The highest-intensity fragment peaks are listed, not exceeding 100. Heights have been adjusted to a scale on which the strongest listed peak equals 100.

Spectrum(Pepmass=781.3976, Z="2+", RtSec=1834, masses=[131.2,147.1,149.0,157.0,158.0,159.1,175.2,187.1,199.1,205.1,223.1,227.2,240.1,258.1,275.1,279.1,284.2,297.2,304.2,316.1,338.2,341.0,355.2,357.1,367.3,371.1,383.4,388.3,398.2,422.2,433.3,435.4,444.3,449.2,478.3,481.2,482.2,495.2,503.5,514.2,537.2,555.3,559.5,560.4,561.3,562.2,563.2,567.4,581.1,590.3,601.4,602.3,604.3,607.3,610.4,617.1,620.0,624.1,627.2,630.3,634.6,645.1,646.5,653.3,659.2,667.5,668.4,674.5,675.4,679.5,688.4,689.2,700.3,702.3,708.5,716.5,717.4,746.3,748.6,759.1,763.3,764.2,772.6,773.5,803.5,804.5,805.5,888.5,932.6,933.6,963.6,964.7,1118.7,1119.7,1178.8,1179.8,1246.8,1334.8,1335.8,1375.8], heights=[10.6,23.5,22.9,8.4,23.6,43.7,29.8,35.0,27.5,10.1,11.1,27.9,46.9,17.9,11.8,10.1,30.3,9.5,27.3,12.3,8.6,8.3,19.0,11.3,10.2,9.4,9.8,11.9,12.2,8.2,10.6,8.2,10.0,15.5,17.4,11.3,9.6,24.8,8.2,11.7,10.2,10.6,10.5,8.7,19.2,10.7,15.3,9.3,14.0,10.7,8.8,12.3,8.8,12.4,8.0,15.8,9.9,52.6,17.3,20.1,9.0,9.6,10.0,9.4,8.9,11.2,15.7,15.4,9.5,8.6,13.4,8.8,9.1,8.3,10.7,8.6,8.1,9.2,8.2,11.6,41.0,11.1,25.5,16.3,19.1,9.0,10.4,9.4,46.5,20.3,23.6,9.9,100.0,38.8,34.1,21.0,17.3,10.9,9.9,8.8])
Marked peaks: 175.2 (y1), 304.2 (y2), 433.3 (y3), 561.3 (y4), 674.5 (y5), 803.5 (y6), 932.6 (y7), 1118.7 (y8), 1246.8 (y9), 624.1 (y9(2+)), 1375.8 (y10), 688.4 (y10(2+)), 187.1 (b2), 316.1 (b3), 444.3 (b4), 630.3 (b5), 888.5 (b7), 602.3 (a5), 772.6 (precursor-H2O(2+)), 159.1 (immonium W), 804.5 (y6 M+1), 933.6 (y7 M+1), 1119.7 (y8 M+1)
Best candidate: SVEKWEEIKEER
Match confidence: firm
Mods: none
Calculated monoisotopic mass: 1560.7784 Da
Cleavages seen: 10 of 11
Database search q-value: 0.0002
Source protein: Enoyl-CoA hydratase/isomerase domain-containing protein (Tb11.01.1910, Q383R4)
Residues: 864-875
Protein's organism: Trypanosoma brucei

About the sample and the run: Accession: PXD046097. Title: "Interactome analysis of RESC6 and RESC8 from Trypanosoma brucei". Sample from Trypanosoma brucei. Sample conditions: strain: procyclic form 29-13; material: mitochondrial extract; extract: streptavidin pulldown of biotinylated proteins; genotype: RESC8-TurboID, RESC14 RNAi. The protease used was trypsin. The fragmentation method was HCD, and the measurements were made on Orbitrap Fusion Lumos. Fragment m/z values are accurate only to about 0.5.